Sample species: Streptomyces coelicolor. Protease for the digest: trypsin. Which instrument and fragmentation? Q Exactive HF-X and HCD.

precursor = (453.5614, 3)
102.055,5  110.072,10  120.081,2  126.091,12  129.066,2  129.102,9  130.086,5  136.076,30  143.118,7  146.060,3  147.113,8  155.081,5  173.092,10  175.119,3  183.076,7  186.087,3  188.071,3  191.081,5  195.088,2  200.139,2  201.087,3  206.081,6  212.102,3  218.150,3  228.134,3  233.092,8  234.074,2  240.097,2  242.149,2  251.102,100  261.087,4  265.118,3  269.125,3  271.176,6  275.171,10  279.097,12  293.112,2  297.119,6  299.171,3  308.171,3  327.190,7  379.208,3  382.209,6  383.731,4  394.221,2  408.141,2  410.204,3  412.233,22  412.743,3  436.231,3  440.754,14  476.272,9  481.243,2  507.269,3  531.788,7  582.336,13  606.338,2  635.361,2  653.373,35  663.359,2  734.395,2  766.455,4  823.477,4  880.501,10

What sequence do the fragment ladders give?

The precursor at m/z 453.5614 with charge 3+ has a neutral mass of 1357.662 Da.

In the y series, reading runs from the C-terminus and begins at water plus a proton (19.018):
y1 147.113: +128.095 = K
y2 218.150: +71.037 = A
y3 275.171: +57.021 = G
y4 412.233: +137.062 = H
y(n) 582.336: +170.103 = possibly A + V, or G + L/I (order not shown)
y(n) 653.373: +71.037 = A
y(n) 766.455: +113.082 = L/I
y(n) 823.477: +57.022 = G
y(n) 880.501: +57.024 = G
Gap between the last y ion and the whole peptide (MH+): 478.17 = a gap that this step does not resolve

b series, read from the N-terminus, beginning at a proton (1.007):
b2 279.097: +278.090 = possibly D + Y, or F + M, or M + M(+15.99) (order not shown)
b3 408.141: +129.044 = E

The complement of y 880.501 lies 71.03 from b 408.141: A

Reading, N- to C-terminus: <278.090>EAGGLA<170.103>HGAK (unresolved stretches are given as masses). I and L are not distinguished.

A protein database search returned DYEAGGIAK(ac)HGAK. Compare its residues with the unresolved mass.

The gap of 278.090 is DY, calculated 278.090.
The gap of 170.103 is K(ac), calculated 170.106.
Total: 1357.663 Da calculated, 1357.662 Da from the precursor.

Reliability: almost certain
Annotated peaks: 251.10 [a2]; 653.37 [y6]; 136.08 [imm Y]; 412.23 [y4]; 440.75 [y9++]; 582.34 [y5]; 126.09 [imm K(ac)-NH3]; 279.10 [b2]; 173.09 [int(EA-CO)]; 880.50 [y9]; 275.17 [y3]; 110.07 [imm H]; 476.27 [y10++]; 129.10 [y1-H2O]; 147.11 [y1]; 143.12 [imm K(ac)]; 183.08 [int(EA-H2O)]; 327.19 [y6++]; 531.79 [y11-H2O++]; 102.06 [imm E]; 130.09 [y1-NH3]; 383.73 [y7++]; 261.09 [b2-H2O]; 823.48 [y8]; 766.46 [y7]; 186.09 [int(AGG)]; 228.13 [int(GGI)]; 308.17 [int(K(ac)H)]; 201.09 [int(EA)]; 218.15 [y2]; 436.23 [int(AK(ac)HG)]; 265.12 [int(YE-CO)]; 299.17 [int(AGGI)]; 379.21 [int(AK(ac)H)]; 200.14 [y2-H2O]; 129.07 [int(AG)]; 408.14 [b3]; 195.09 [int(HG)]; 394.22 [y4-H2O]; 293.11 [int(YE)]; 242.15 [int(AK(ac))]